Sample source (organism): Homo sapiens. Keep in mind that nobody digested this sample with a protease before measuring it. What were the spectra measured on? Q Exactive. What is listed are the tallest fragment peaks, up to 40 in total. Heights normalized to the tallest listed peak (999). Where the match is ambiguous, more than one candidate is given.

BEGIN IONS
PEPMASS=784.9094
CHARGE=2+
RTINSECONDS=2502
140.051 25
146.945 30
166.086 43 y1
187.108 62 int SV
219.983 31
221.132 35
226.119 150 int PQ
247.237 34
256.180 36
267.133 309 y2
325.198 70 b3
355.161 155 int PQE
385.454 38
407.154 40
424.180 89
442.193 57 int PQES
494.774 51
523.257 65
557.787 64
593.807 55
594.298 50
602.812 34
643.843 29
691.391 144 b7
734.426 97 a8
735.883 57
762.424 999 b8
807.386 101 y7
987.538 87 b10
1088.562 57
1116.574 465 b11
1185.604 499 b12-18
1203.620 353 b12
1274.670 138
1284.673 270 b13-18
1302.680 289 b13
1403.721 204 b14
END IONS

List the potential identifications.
APRPPTAAPQESVTF
Match probability: 0.99
Other possibilities: -